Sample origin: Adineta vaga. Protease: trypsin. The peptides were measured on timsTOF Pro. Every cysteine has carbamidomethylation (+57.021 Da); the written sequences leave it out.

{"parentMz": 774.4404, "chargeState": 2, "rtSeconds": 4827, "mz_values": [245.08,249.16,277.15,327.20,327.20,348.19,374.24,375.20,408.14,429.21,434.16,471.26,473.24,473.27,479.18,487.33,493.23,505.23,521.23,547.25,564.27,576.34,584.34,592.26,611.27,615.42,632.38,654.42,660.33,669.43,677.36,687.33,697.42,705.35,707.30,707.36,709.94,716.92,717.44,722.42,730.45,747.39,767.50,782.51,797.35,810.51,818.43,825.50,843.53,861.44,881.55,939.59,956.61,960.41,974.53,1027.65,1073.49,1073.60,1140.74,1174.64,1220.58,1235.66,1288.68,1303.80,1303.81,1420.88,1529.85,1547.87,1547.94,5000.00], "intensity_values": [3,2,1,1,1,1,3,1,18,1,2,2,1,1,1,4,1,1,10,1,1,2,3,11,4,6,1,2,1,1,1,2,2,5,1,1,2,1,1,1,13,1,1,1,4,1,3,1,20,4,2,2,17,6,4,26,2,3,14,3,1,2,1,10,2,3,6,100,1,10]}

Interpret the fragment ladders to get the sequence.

The precursor m/z of 774.4404 at charge 2+ translates to a neutral mass of 1546.866 Da.

y series, C-terminal end first, starting from the mass of water plus a proton (19.018):
y(n) 374.24: +355.22 = residues not identified by this step
y(n) 487.33: +113.09 = L/I
y(n) 615.42: +128.09 = K
y(n) 730.45: +115.03 = D
y(n) 843.53: +113.08 = L/I
y(n) 956.61: +113.08 = L/I
y(n) 1027.65: +71.04 = A
y(n) 1140.74: +113.09 = L/I
y(n) 1303.80: +163.06 = Y
End of the y ladder to MH+: 244.07 = tentatively D + E, or M(+15.99) + P, order unknown

We read the b series from the N-terminus, starting from a proton (1.007):
b2 245.08: +244.07 = tentatively D + E, or M(+15.99) + P, order unknown
b3 408.14: +163.06 = Y
b4 521.23: +113.09 = L/I
b5 592.26: +71.03 = A
b6 705.35: +113.09 = L/I
b7 818.43: +113.08 = L/I
b(n) 1174.64: +356.21 = residues not identified by this step
b(n) 1288.68: +114.04 = N
Gap between the last b ion and the whole peptide (MH+, less water): 241.18 = tentatively K + L/I, order unknown

What the steps support is <gap 244.07>YLALLDKLN<gap 241.18>; they leave the rest open. L is written for L/I.

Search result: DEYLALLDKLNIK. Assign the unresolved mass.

244.07 = DE (calculated 244.070)
241.18 = IK (calculated 241.179)
The peptide's calculated mass is 1546.861 Da.

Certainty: very strong
Identified fragments: 374.24 is y3 +NIK | 487.33 is y4 +L | 615.42 is y5 +K | 730.45 is y6 +D | 843.53 is y7 +L | 956.61 is y8 +L | 1027.65 is y9 +A | 1140.74 is y10 +L | 1303.80 is y11 +Y | 245.08 is b2 +DE | 408.14 is b3 +Y | 521.23 is b4 +L | 592.26 is b5 +A | 705.35 is b6 +L | 818.43 is b7 +L | 1174.64 is b10 +DKL | 1288.68 is b11 +N | 939.59 is y8-NH3 | 687.33 is b6-H2O | 493.23 is a4 | 564.27 is a5 | 677.36 is a6 | 1547.87 is prec | 249.16 is internal-YL-CO | 277.15 is internal-YL | 348.19 is internal-YLA